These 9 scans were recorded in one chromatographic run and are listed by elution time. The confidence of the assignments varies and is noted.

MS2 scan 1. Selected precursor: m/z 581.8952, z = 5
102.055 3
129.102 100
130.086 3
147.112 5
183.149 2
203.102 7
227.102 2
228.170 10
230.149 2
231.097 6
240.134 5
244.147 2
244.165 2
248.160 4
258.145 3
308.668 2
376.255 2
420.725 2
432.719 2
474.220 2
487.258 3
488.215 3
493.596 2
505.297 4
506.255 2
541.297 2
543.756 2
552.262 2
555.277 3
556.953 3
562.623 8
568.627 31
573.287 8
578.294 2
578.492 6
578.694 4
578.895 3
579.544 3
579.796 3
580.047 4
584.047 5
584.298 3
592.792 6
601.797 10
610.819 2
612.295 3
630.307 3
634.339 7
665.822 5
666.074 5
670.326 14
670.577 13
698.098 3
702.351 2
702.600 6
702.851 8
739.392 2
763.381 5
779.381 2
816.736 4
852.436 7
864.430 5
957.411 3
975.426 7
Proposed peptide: VKTEDEKEKDPEEKKEVTEEEKTK
Probability correct: 99%
Monoisotopic mass: 2904.4452 Da
Peak assignments:
m/z 147.11: y1
m/z 248.16: y2
m/z 376.26: y3
m/z 505.30: y4
m/z 634.34: y5
m/z 763.38: y6
m/z 864.43: y7
m/z 432.72: y7 2+
m/z 610.82: y10 2+
m/z 739.39: y12 2+
m/z 852.44: y14 2+
m/z 568.63: y14 3+
m/z 816.74: y20 3+
m/z 228.17: b2
m/z 573.29: b5
m/z 601.80: b10 2+
m/z 129.10: y1-H2O
m/z 130.09: y1-NH3
m/z 230.15: y2-H2O
m/z 244.15: y4-H2O 2+
m/z 308.67: y5-H2O 2+
m/z 555.28: b5-H2O
m/z 592.79: b10-H2O 2+
m/z 578.29: parent-H2O 5+
m/z 578.49: parent-NH3 5+
m/z 474.22: KTED internal
m/z 102.06: E immonium
m/z 578.69: parent-NH3 5+ isotope
m/z 578.90: parent-NH3 5+ 2nd isotope

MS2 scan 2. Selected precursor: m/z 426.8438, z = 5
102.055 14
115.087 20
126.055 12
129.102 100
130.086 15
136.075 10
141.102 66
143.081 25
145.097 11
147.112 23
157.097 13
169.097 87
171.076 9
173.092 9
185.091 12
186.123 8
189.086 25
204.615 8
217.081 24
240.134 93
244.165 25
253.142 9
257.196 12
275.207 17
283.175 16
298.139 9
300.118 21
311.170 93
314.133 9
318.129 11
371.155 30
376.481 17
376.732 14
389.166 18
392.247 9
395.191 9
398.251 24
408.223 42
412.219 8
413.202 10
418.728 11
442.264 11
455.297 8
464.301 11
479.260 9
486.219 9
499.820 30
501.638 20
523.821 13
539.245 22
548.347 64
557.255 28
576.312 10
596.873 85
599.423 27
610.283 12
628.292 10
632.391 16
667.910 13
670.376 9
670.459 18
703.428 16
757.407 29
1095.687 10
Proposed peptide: SETAPAAPAAAPPAEKAPVKKK
Probability correct: 99%
Monoisotopic mass: 2129.1845 Da
Peak assignments:
m/z 147.11: y1
m/z 275.21: y2
m/z 599.42: y5
m/z 670.46: y6
m/z 464.30: y8 2+
m/z 499.82: y9 2+
m/z 1095.69: y10
m/z 548.35: y10 2+
m/z 596.87: y11 2+
m/z 398.25: y11 3+
m/z 632.39: y12 2+
m/z 667.91: y13 2+
m/z 703.43: y14 2+
m/z 501.64: y15 3+
m/z 217.08: b2
m/z 318.13: b3
m/z 389.17: b4
m/z 486.22: b5
m/z 557.26: b6
m/z 628.29: b7
m/z 129.10: y1-H2O
m/z 130.09: y1-NH3
m/z 257.20: y2-H2O
m/z 455.30: y8-H2O 2+
m/z 300.12: b3-H2O
m/z 371.16: b4-H2O
m/z 539.25: b6-H2O
m/z 610.28: b7-H2O
m/z 189.09: a2
m/z 115.09: AA-CO internal
m/z 141.10: AP-CO internal
m/z 143.08: AA internal
m/z 145.10: TA-CO internal
m/z 169.10: AP internal
m/z 173.09: TA internal
m/z 240.13: APA internal
m/z 298.14: PAE internal
m/z 311.17: APAA internal
m/z 395.19: PPAE internal
m/z 408.22: PAAPA internal
m/z 479.26: PAAPAA internal
m/z 102.06: E immonium

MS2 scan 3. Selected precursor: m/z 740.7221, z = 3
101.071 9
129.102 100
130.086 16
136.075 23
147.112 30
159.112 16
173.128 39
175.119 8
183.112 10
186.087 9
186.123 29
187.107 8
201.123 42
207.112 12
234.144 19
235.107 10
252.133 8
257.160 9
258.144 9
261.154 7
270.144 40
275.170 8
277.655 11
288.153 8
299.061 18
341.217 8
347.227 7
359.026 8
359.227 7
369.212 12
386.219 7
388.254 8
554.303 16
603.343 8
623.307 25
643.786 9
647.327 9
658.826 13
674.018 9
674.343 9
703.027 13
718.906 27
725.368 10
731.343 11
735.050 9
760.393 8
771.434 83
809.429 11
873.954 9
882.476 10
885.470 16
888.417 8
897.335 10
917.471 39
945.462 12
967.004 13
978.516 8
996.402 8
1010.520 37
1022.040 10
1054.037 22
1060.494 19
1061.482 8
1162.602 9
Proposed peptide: ISSVSEVM(ox)KESKQPASQLQK
Probability correct: 99%
Monoisotopic mass: 2219.1467 Da
Peak assignments:
m/z 147.11: y1
m/z 275.17: y2
m/z 388.25: y3
m/z 603.34: y5
m/z 771.43: y7
m/z 386.22: y7 2+
m/z 809.43: y14 2+
m/z 873.95: y15 2+
m/z 917.47: y16 2+
m/z 967.00: y17 2+
m/z 1010.52: y18 2+
m/z 674.02: y18 3+
m/z 1054.04: y19 2+
m/z 703.03: y19 3+
m/z 201.12: b2
m/z 288.15: b3
m/z 725.37: b13 2+
m/z 129.10: y1-H2O
m/z 130.09: y1-NH3
m/z 257.16: y2-H2O
m/z 258.14: y2-NH3
m/z 885.47: y16-CH4SO 2+
m/z 978.52: y18-CH4SO 2+
m/z 1022.04: y19-CH4SO 2+
m/z 183.11: b2-H2O
m/z 270.14: b3-H2O
m/z 369.21: b4-H2O
m/z 173.13: a2
m/z 735.05: parent-NH3 3+
m/z 159.11: SV-CO internal
m/z 187.11: SV internal
m/z 101.07: Q immonium

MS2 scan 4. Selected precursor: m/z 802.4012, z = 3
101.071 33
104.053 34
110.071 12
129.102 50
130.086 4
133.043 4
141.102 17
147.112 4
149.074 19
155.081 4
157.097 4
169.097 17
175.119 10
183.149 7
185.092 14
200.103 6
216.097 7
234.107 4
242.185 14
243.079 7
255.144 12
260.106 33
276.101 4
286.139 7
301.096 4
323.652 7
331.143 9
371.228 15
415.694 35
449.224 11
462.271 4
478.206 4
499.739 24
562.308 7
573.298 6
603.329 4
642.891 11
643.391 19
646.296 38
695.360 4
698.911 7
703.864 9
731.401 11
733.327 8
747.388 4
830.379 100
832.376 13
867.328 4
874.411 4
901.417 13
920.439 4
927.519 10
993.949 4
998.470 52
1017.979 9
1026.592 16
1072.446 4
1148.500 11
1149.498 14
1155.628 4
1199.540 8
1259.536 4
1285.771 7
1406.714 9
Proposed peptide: LKEPGPPLASSQGGSPAPSPAGC(cam)GGK isolated at M+1
Probability correct: 90%
Monoisotopic mass: 2403.1853 Da
Peak assignments:
m/z 147.11: y1
m/z 478.21: y5
m/z 646.30: y7
m/z 323.65: y7 2+
m/z 733.33: y8
m/z 830.38: y9
m/z 415.69: y9 2+
m/z 901.42: y10
m/z 998.47: y11
m/z 499.74: y11 2+
m/z 1199.54: y14
m/z 242.19: b2
m/z 371.23: b3
m/z 603.33: b12 2+
m/z 1406.71: b15
m/z 703.86: b15 2+
m/z 129.10: y1-H2O
m/z 130.09: y1-NH3
m/z 141.10: PA-CO internal
m/z 155.08: PG internal
m/z 157.10: SP-CO internal
m/z 169.10: PA internal
m/z 185.09: SP internal
m/z 216.10: SQ internal
m/z 462.27: PGPPL internal
m/z 101.07: Q immonium
m/z 133.04: C(cam) immonium

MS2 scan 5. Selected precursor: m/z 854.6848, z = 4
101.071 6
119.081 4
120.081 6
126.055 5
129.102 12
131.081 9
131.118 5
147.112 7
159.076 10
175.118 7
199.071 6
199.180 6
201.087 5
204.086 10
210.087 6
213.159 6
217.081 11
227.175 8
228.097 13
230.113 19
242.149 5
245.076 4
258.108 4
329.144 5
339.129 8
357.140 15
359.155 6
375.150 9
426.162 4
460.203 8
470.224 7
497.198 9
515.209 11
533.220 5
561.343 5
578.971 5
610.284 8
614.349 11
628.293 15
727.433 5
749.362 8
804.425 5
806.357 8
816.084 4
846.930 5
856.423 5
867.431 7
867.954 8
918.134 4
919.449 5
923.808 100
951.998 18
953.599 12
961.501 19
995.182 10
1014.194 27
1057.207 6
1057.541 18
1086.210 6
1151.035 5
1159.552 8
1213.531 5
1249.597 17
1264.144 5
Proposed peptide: ASSEGTIPQVQREEPAPEEEEPLLLQRPER isolated at M+1
Probability correct: 90%
Monoisotopic mass: 3413.7063 Da
Peak assignments:
m/z 175.12: y1
m/z 561.34: y9 2+
m/z 867.95: y14 2+
m/z 578.97: y14 3+
m/z 952.00: y16 2+
m/z 923.81: y23 3+
m/z 961.50: y24 3+
m/z 995.18: y25 3+
m/z 1014.19: y26 3+
m/z 1057.21: y27 3+
m/z 1086.21: y28 3+
m/z 159.08: b2
m/z 375.15: b4
m/z 533.22: b6
m/z 1264.14: y21-NH3 2+
m/z 228.10: b3-H2O
m/z 357.14: b4-H2O
m/z 515.21: b6-H2O
m/z 628.29: b7-H2O
m/z 131.08: a2
m/z 199.07: SE-H2O internal
m/z 199.18: LL-CO internal
m/z 217.08: SE internal
m/z 227.18: LL internal
m/z 242.15: LQ internal
m/z 101.07: Q immonium
m/z 1057.54: y27 3+ isotope

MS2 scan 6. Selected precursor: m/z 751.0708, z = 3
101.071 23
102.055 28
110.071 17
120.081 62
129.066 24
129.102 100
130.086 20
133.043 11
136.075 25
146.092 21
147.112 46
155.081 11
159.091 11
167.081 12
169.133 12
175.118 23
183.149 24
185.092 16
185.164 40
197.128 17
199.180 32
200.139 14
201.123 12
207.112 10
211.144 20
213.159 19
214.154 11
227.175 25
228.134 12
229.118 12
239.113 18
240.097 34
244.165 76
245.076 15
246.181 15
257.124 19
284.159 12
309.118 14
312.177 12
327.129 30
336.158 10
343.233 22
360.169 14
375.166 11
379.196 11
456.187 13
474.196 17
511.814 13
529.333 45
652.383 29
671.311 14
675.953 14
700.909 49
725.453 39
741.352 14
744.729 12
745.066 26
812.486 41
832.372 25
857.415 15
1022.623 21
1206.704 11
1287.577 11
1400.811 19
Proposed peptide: QQSFC(cam)AKPPPSPLSPVPSVVK isolated at M+1
Probability correct: 90%
Monoisotopic mass: 2249.1878 Da
Peak assignments:
m/z 147.11: y1
m/z 246.18: y2
m/z 529.33: y5
m/z 725.45: y7
m/z 812.49: y8
m/z 1022.62: y10
m/z 511.81: y10 2+
m/z 1206.70: y12
m/z 652.38: y13 2+
m/z 1400.81: y14
m/z 700.91: y14 2+
m/z 257.12: b2
m/z 129.10: y1-H2O
m/z 130.09: y1-NH3
m/z 239.11: b2-H2O
m/z 240.10: b2-NH3
m/z 327.13: b3-NH3
m/z 474.20: b4-NH3
m/z 832.37: b7-H2O
m/z 101.07: a1
m/z 744.73: parent-H2O 3+
m/z 745.07: parent-NH3 3+
m/z 167.08: PS-H2O internal
m/z 169.13: PV-CO internal
m/z 183.15: PL-CO internal
m/z 185.09: PS internal
m/z 197.13: PV internal
m/z 200.14: AK internal
m/z 201.12: LS internal
m/z 211.14: PL internal
m/z 284.16: SPV internal
m/z 360.17: C(cam)AK internal
m/z 379.20: PPPS internal
m/z 120.08: F immonium
m/z 133.04: C(cam) immonium

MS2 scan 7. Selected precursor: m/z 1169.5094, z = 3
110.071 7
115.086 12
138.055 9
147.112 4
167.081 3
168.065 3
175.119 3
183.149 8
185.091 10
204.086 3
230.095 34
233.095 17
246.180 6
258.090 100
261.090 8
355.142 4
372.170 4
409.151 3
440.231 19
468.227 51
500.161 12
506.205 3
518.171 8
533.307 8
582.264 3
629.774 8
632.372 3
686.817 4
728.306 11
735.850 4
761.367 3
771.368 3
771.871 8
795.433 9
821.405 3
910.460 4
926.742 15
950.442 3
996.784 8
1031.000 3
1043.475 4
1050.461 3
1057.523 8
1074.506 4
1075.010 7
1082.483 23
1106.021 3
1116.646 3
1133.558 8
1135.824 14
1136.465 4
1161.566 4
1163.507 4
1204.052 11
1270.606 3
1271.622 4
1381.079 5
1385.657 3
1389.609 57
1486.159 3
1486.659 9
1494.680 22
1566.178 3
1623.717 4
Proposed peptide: EMPC(cam)PLPC(cam)DEESPEAELHNHGIQINSC(cam)SVR isolated at M+1
Probability correct: 90%
Monoisotopic mass: 3504.5167 Da
Peak assignments:
m/z 175.12: y1
m/z 1133.56: y10
m/z 761.37: y13 2+
m/z 1031.00: y18 2+
m/z 1074.51: y19 2+
m/z 1389.61: y24 2+
m/z 1494.68: y26 2+
m/z 1082.48: y28 3+
m/z 261.09: b2
m/z 518.17: b4
m/z 728.31: b6
m/z 1381.08: y24-NH3 2+
m/z 1486.16: y26-NH3 2+
m/z 1566.18: y27-NH3 2+
m/z 500.16: b4-H2O
m/z 233.10: a2
m/z 1163.51: parent-NH3 3+
m/z 355.14: PC(cam)P internal
m/z 468.23: PC(cam)PL internal
m/z 110.07: H immonium
m/z 1075.01: y19 2+ isotope
m/z 1486.66: y26-NH3 2+ isotope

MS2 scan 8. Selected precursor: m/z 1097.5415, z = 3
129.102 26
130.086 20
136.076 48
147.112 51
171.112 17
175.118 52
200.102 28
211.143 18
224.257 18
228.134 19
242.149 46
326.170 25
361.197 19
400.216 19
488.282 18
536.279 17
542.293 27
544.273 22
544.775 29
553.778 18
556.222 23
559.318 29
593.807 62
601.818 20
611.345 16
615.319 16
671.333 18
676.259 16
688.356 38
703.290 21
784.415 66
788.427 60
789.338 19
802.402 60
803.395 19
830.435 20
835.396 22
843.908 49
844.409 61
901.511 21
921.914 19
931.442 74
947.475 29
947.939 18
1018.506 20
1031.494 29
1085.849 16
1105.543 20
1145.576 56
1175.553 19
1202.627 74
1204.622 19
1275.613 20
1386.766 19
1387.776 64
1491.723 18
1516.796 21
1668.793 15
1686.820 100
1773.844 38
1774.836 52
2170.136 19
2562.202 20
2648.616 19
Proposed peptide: AGDKAVEIYASVAQLSPLDSETLENEANNIK isolated at M+1
Probability correct: 75%
Close rivals: AGDKAVEIYASVAQ(deam)LSPLDSETLENEANNIK (confidence 10%)
The extra dalton could be deamidation or an isotope peak.
Peak assignments, taking the likeliest candidate:
m/z 147.11: y1
m/z 488.28: y4
m/z 559.32: y5
m/z 688.36: y6
m/z 802.40: y7
m/z 931.44: y8
m/z 1145.58: y10
m/z 1686.82: y15
m/z 843.91: y15 2+
m/z 1773.84: y16
m/z 542.29: b6
m/z 671.33: b7
m/z 784.42: b8
m/z 947.48: b9
m/z 1018.51: b10
m/z 1105.54: b11
m/z 1204.62: b12
m/z 1516.80: b15
m/z 129.10: y1-H2O
m/z 130.09: y1-NH3
m/z 1668.79: y15-H2O
m/z 835.40: y15-NH3 2+
m/z 544.27: b11-H2O 2+
m/z 593.81: b12-H2O 2+
m/z 171.11: AV internal
m/z 200.10: AQ internal
m/z 211.14: PL internal
m/z 228.13: NI internal
m/z 242.15: QL internal
m/z 326.17: PLD internal
m/z 400.22: AQLS internal
m/z 136.08: Y immonium
m/z 544.78: b11-H2O 2+ isotope
m/z 844.41: y15 2+ isotope
m/z 1774.84: y16 isotope

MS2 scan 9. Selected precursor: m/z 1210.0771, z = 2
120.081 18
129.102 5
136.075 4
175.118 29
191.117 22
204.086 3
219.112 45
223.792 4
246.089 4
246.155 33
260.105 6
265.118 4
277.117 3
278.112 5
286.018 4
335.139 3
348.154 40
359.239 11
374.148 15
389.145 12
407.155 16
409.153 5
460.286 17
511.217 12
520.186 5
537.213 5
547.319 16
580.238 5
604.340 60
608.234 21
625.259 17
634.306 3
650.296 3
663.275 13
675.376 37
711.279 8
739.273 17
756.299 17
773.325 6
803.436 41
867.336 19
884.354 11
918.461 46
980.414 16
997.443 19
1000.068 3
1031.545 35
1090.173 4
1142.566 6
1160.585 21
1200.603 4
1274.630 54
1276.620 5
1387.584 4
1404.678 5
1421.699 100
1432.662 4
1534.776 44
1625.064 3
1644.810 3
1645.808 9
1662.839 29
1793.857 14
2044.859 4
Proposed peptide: AFEYNMQIFNELDQAGSTLAR isolated at M+1
Probability correct: 90%
Monoisotopic mass: 2417.1322 Da
Peak assignments:
m/z 175.12: y1
m/z 246.16: y2
m/z 359.24: y3
m/z 460.29: y4
m/z 547.32: y5
m/z 604.34: y6
m/z 675.38: y7
m/z 803.44: y8
m/z 918.46: y9
m/z 1031.55: y10
m/z 1160.59: y11
m/z 1274.63: y12
m/z 1421.70: y13
m/z 1534.78: y14
m/z 1662.84: y15
m/z 219.11: b2
m/z 348.15: b3
m/z 511.22: b4
m/z 625.26: b5
m/z 756.30: b6
m/z 884.35: b7
m/z 997.44: b8
m/z 1387.58: b11
m/z 1142.57: y11-H2O
m/z 1404.68: y13-NH3
m/z 1645.81: y15-NH3
m/z 608.23: b5-NH3
m/z 739.27: b6-NH3
m/z 867.34: b7-NH3
m/z 980.41: b8-NH3
m/z 191.12: a2
m/z 246.09: NM internal
m/z 260.11: MQ internal
m/z 277.12: FE internal
m/z 278.11: YN internal
m/z 374.15: NMQ internal
m/z 389.15: EYN-H2O internal
m/z 407.16: EYN internal
m/z 409.15: YNM internal
m/z 537.21: YNMQ internal
m/z 120.08: F immonium
m/z 136.08: Y immonium

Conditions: Sample source (organism): Homo sapiens. Cell proteome digests analysed on a Q Exactive Plus, either as one unfractionated run or after strong cation exchange (SCX) peptide fractionation. Experimental condition: method: strong cation exchange fractionation; extract: strong cation exchange peptide fraction; fraction: SCX fraction 5. For digestion, trypsin was used. Fragmentation was done with HCD.